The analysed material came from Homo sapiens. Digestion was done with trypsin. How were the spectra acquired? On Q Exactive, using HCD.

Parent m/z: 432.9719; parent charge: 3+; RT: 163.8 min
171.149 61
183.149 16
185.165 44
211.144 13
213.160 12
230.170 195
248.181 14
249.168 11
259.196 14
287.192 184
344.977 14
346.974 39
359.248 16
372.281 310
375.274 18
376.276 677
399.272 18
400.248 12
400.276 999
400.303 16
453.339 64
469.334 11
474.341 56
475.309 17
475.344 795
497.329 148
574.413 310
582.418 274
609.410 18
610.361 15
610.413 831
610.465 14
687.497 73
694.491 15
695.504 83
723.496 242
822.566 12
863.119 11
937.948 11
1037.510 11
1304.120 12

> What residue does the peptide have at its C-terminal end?
Lysine, K.

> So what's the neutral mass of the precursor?
Multiplying (m/z − 1.00728) by 3 gives a neutral mass of 1295.894 Da.

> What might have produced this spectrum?
(tmt)-GIPLLVVK(tmt) (firm)

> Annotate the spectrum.
internal IP-CO = 183.15 | internal LV-CO = 185.17 | internal IP = 211.14 | internal LV = 213.16 | whole tag = 230.17 | a(1) = 259.20 | b(1) = 287.19 | y(1)-NH3 = 359.25 | a(2) = 372.28 | y(1) = 376.28 | b(2) = 400.28 | a(3) = 469.33 | y(2) = 475.34 | b(3) = 497.33 | y(3) = 574.41 | a(4) = 582.42 | b(4) = 610.41 | y(4) = 687.50 | a(5) = 695.50 | b(5) = 723.50 | b(6) = 822.57

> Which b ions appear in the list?
b1, b2, b3, b4, b5 and b6.

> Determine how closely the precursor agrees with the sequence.
The error is -0.6 ppm, given a calculated m/z of 432.9722.

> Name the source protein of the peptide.
Endoplasmic reticulum aminopeptidase 2 (ERAP2, Q6P179), residues 546 to 553.